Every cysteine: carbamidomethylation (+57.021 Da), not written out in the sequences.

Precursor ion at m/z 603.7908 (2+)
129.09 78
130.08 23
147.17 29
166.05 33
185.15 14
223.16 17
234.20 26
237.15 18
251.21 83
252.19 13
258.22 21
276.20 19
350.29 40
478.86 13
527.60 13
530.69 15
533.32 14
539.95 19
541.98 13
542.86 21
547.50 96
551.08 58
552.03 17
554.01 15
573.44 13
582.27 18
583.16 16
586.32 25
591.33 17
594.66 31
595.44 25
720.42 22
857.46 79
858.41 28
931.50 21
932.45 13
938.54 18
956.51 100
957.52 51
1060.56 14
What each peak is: 129.09 = y1-H2O, 147.17 = y1, 223.16 = a2, 234.20 = b2-NH3, 251.21 = b2, 258.22 = y2-H2O, 276.20 = y2, 350.29 = b3, 478.86 = y8++, 547.50 = y9++, 591.33 = y5, 594.66 = precursor-H2O++, 720.42 = y6, 857.46 = y7, 858.41 = y7 isotope, 931.50 = b8, 932.45 = b8 isotope, 938.54 = y8-H2O, 956.51 = y8, 957.52 = y8 isotope, 1060.56 = b9
Possible peptides:
- IHVHEEGEEK	near certain
Mass error: -0.5 ppm
Explained intensity: 68%
Bonds covered: 7 of 9
Protein match: 3-hydroxyanthranilate 3,4-dioxygenase (A0A913WP72)
Precursor neutral mass: 1205.567 Da

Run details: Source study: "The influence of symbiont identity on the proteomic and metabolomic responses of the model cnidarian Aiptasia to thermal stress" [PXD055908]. The material is from Exaiptasia diaphana. Experimental condition: material: host tissue fraction (symbionts removed). Protease used: trypsin. The spectra come from Orbitrap Fusion Lumos, and fragmentation was by HCD. The fragment scans are low resolution (about ±0.5 m/z).